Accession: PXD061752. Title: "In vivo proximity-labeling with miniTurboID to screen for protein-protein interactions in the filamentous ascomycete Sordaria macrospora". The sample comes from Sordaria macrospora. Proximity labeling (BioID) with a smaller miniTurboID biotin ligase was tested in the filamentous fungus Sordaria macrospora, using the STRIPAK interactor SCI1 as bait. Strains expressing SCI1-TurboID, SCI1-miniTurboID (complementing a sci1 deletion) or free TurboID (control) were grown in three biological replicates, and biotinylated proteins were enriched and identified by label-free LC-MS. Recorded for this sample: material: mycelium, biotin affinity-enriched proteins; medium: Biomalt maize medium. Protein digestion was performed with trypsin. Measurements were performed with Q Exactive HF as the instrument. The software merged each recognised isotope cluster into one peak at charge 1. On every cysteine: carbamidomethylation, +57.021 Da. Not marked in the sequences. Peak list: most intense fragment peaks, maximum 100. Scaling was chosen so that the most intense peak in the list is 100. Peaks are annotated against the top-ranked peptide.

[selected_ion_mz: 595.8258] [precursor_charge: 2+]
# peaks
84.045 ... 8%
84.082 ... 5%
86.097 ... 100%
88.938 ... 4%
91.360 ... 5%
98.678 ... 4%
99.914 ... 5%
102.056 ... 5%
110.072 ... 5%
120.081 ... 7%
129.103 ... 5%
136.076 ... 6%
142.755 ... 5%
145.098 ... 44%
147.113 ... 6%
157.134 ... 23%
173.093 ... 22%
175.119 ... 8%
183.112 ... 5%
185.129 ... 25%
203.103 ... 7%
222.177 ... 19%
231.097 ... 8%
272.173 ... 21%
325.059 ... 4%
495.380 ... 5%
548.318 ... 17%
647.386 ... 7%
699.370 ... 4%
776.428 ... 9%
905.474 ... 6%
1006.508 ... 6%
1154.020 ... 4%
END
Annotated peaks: 175.119 y1, 272.173 y2, 548.318 y4, 647.386 y5, 776.428 y6, 905.474 y7, 1006.508 y8, 185.129 b2, 157.134 a2, 145.098 AT-CO internal, 173.093 AT internal, 203.103 TE-CO internal, 231.097 TE internal, 84.045 imm(E-H2O), 86.097 imm(L/I), 102.056 imm(E), 136.076 imm(Y)
Proposed sequence: IATEEVYIPR
Confidence: 0.99
Other contenders: none close
Calculated mass: 1189.6343 Da
Mass error: +2.3 ppm
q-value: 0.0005
Protein: non-specific serine/threonine protein kinase (SMACR_07255, A0A8S8ZHY9)
Protein positions: 577-586